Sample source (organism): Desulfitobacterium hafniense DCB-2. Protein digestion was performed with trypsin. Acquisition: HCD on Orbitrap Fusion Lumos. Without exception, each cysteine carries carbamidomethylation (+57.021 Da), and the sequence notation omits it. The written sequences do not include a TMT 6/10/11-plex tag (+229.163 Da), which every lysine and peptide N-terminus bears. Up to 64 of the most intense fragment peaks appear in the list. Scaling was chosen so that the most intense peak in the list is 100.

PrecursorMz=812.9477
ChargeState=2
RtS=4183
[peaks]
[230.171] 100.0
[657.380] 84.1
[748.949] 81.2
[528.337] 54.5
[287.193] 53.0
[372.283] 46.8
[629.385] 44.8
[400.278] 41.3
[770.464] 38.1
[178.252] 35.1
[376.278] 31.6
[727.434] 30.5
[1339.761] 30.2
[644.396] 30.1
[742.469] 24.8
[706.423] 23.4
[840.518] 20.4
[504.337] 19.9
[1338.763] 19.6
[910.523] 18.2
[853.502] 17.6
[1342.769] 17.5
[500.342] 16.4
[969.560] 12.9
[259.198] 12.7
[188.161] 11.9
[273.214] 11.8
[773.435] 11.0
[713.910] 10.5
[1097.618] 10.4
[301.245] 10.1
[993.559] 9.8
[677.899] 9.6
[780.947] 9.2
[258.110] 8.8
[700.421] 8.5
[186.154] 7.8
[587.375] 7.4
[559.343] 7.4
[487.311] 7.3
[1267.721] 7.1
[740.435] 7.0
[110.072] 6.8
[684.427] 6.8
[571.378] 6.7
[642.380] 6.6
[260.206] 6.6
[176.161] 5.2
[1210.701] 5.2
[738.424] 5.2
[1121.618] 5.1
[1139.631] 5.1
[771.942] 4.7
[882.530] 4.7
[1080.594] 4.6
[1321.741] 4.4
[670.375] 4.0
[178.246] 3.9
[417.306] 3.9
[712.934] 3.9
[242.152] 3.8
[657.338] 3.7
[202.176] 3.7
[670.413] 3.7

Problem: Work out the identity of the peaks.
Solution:
- y1 +K, 376.278
- y2 +Q, 504.337
- b1 +G, 287.193
- b2 +I, 400.278
- b3 +Q, 528.337
- b4 +E, 657.380
- b5 +L, 770.464
- y2-17, 487.311
- y3-64, 587.375
- y4-64, 644.396
- b6-64, 853.502
- b7-64, 910.523
- a1, 259.198
- a2, 372.283
- a3, 500.342
- a4, 629.385
- a5, 742.469
- parent-64^2+, 780.947
- cleaved tag, 230.171

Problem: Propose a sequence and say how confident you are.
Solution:
1. GIQELM(ox)GM(ox)QK: 99%

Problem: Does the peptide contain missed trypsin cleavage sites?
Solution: No, none.

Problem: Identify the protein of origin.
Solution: Ribonuclease PH (rph, B8FVJ2), residues 225 to 234.